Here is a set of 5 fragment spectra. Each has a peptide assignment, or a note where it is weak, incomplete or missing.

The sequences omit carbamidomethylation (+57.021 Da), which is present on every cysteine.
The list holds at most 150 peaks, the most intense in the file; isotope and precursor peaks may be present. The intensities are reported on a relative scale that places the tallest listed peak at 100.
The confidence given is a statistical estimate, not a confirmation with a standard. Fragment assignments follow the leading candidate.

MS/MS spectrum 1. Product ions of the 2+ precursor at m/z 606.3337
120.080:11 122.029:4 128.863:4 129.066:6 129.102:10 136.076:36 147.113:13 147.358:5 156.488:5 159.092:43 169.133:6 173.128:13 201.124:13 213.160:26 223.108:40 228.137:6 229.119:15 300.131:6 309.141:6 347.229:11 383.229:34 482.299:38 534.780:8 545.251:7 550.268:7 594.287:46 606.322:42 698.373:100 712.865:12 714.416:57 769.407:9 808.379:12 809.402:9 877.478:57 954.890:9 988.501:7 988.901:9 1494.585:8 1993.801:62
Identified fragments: none made
Leading candidate: unidentified

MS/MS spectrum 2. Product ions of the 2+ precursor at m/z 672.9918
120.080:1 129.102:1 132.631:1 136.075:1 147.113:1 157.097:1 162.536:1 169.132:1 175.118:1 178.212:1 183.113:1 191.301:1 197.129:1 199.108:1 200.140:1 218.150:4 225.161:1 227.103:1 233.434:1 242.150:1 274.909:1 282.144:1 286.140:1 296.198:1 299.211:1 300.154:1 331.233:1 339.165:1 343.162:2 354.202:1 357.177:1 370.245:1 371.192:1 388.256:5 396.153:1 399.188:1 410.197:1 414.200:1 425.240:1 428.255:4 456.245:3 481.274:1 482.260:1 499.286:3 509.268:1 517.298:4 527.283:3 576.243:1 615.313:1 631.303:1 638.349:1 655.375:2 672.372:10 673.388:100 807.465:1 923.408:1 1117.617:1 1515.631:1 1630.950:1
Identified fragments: none made
Leading candidate: unidentified

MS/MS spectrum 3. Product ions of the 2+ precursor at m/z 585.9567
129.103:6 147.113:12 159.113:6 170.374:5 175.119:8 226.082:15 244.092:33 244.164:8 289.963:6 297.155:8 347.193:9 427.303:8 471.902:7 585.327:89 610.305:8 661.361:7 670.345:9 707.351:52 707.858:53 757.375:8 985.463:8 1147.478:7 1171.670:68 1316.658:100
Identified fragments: none made
Leading candidate: no reliable match

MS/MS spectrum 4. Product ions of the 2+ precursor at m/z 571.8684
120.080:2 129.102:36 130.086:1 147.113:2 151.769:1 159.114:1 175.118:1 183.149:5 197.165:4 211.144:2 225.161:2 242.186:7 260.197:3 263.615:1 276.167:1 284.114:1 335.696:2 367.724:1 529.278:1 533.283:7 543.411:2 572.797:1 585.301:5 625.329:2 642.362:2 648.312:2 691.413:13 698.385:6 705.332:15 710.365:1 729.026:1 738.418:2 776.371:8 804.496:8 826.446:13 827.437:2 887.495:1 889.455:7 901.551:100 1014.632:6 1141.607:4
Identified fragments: 147.113 (y1 +K), 260.197 (y2 +L), 691.413 (y6), 804.496 (y7 +L), 901.551 (y8 +P), 1014.632 (y9 +L), 242.186 (b2 +KL), 129.102 (y1-H2O), 130.086 (y1-NH3), 225.161 (b2-NH3), 183.149 (internal LP-CO), 211.144 (internal LP), 529.278 (internal PLGNF), 642.362 (internal PLGNFL), 120.080 (Imm-F)
Leading candidate: KLPLGNFLLK
Estimated confidence: 95%
Taxon: Trichoplusia ni | Residues whose order the peaks leave open: G5-L8

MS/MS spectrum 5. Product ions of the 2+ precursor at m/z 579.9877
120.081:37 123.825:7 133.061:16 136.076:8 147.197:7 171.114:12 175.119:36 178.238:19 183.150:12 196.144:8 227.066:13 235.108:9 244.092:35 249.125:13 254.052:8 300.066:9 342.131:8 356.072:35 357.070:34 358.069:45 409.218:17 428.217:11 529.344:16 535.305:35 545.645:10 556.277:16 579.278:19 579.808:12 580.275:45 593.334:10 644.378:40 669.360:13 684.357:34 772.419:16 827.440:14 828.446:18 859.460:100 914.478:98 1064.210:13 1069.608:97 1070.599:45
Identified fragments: none made
Leading candidate: no reliable match

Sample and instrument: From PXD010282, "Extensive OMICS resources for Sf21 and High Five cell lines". Organisms in this study: Spodoptera frugiperda and Trichoplusia ni. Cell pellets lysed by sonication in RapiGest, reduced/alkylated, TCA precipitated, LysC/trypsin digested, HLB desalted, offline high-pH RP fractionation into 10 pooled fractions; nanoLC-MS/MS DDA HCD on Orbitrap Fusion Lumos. Proteolysis: trypsin. Fragments with a clear isotope pattern were recalculated as singly charged ions.